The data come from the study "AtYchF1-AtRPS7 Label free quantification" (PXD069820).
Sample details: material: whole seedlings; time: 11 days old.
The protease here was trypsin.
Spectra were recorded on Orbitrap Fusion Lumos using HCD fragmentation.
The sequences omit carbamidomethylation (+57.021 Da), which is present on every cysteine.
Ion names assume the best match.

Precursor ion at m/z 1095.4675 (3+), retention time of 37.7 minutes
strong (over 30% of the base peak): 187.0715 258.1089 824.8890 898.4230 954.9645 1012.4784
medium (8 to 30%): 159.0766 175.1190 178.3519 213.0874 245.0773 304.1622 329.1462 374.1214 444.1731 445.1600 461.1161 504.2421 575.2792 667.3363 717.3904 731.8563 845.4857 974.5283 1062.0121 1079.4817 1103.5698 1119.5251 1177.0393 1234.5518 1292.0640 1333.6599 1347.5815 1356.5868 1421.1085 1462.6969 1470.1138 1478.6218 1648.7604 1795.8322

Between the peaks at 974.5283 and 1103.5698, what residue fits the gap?
It works out to 129.0415, which fits glutamate (E) (residue mass 129.0426).

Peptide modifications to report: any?
Yes, it is modified: methylation on K24.

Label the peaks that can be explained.
175.1190  y1 +R
304.1622  y2 +E
504.2421  y4 +AE
575.2792  y5 +A
717.3904  y6 +K[+14.0157]
845.4857  y7 +K
974.5283  y8 +E
1103.5698  y9 +E
1333.6599  y11 +TE
667.3363  y11++
1462.6969  y12 +E
731.8563  y12++
1648.7604  y14 +GE
824.8890  y14++
1795.8322  y15 +F
898.4230  y15++
954.9645  y16++ +L
1012.4784  y17++ +D
1062.0121  y18++ +V
1119.5251  y19++ +D
1177.0393  y20++ +D
1234.5518  y21++ +D
1292.0640  y22++ +D
1356.5868  y23++ +E
1421.1085  y24++ +E
1478.6218  y25++ +D
187.0715  b2 +DA
258.1089  b3 +A
329.1462  b4 +A
444.1731  b5 +D
1347.5815  y23-H2O++
1470.1138  y25-NH3++
159.0766  a2
245.0773  internal DE
374.1214  internal DEE
445.1600  internal ADEE
461.1161  internal DDDD

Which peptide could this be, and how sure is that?
DAAADEEDDDDVDLFGEETEEEKK[+14.0157]AAEER - 0.85

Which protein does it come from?
Elongation factor 1-delta 1 (At1g30230, P48006), residues 99 to 127 (shared; other genes: 4).

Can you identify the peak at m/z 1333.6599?
The ion observed at m/z 1333.6599 is y11. It represents the last 11 residues (TEEEKKAAEER), charge 1+.